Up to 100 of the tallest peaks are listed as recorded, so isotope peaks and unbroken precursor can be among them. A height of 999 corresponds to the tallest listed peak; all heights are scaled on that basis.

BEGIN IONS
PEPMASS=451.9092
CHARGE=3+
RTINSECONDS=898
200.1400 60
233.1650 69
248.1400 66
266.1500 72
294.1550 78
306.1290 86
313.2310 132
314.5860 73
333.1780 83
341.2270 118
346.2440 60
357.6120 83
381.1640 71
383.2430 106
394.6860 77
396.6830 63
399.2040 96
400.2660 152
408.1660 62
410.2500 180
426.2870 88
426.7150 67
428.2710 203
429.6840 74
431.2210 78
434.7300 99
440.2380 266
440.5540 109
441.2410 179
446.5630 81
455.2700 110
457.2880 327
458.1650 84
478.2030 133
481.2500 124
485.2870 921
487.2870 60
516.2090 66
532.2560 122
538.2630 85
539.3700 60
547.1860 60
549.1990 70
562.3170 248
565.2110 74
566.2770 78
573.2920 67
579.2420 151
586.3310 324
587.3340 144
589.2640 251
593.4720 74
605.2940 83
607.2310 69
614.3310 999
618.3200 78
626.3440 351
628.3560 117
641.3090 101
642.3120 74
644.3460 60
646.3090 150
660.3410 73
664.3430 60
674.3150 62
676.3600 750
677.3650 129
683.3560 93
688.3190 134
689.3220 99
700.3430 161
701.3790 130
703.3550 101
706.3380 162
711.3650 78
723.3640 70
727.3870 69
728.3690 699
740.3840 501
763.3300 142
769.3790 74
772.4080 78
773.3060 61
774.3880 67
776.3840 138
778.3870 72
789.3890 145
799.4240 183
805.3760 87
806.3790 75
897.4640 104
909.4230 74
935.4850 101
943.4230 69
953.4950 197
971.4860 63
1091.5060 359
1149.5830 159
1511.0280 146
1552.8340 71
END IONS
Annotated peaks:
  383.2430 y3 +HVK
  626.3440 y5 +WG
  740.3840 y6 +N
  341.2270 b3 +RIA
  428.2710 b4 +S
  485.2870 b5 +G
  614.3310 b6 +E
  728.3690 b7 +N
  971.4860 b9 +WG
  723.3640 y6-NH3
  909.4230 y8-NH3
  410.2500 b4-H2O
  1091.5060 b10-NH3
  313.2310 a3
  400.2660 a4
  457.2880 a5
  586.3310 a6
  587.3340 a6 iso1
Best hit: RIASGENWGHVK (90%)
Modifications: none
Molecular formula: C59H92N20O17
Matched intensity: 39%
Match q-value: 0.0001

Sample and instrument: Taxon: Flavobacterium johnsoniae. enzyme=trypsin. MS/MS acquired on timsTOF Pro.